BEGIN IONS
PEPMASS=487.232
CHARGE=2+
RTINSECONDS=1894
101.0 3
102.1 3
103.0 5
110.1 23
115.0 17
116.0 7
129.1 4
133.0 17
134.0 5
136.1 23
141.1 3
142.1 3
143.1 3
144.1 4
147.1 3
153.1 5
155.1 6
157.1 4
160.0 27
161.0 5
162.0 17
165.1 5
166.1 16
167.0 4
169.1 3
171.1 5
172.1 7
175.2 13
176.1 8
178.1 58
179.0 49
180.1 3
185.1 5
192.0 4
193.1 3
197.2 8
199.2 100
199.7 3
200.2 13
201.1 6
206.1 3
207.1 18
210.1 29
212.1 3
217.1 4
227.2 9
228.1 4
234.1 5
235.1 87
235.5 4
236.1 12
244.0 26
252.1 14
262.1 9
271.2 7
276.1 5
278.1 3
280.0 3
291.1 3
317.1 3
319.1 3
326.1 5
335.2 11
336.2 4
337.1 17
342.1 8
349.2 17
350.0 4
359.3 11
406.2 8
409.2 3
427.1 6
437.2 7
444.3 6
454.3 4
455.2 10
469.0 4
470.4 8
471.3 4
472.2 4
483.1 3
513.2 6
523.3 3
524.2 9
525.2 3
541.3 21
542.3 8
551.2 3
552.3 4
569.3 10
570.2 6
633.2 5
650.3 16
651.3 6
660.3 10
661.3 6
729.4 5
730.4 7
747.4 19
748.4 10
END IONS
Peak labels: y2 = 342.1 | y4 = 513.2 | y5 = 650.3 | y6 = 747.4 | b2 = 227.2 | a2 = 199.2 | immonium H = 110.1 | immonium Y = 136.1 | y5 M+1 = 651.3 | y6 M+1 = 748.4
Likeliest peptide: LIPHNGYC[Carbamidomethyl] (very likely, 95%)
Molecular formula: C43H64N12O12S | Calculated mass: 972.4487 Da | Matched intensity: 21% | Bonds covered: 4 of 7 | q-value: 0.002 | Neutral mass: 972.449 Da | Specificity: one end was not made by the enzyme

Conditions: Digestion was done with trypsin. Fragment ions were generated by HCD. MS2 resolution: low (0.5 m/z tolerance).